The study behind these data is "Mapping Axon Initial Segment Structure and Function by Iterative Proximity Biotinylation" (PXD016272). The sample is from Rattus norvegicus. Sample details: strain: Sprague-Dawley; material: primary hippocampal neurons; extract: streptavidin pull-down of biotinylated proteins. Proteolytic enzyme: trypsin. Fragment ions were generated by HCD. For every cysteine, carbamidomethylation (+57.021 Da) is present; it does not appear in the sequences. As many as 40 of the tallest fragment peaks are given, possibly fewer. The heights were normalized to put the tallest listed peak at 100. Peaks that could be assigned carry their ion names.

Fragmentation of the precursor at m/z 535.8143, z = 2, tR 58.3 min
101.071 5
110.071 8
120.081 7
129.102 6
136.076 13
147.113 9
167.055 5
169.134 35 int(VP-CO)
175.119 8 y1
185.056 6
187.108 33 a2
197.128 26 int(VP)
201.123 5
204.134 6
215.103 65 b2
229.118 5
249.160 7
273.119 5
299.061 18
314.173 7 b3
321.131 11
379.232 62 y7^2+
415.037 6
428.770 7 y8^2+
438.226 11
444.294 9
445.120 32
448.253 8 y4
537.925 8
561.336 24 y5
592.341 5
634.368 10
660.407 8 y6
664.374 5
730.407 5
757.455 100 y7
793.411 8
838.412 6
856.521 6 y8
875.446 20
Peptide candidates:
1. DVVPVLVSSR - 0.99
Mods: none
Molecular formula: C47H83N13O15
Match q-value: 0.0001
From protein: Netrin receptor DCC (Dcc, Q63155)
Residues: 434-443
Precursor neutral mass: 1069.614 Da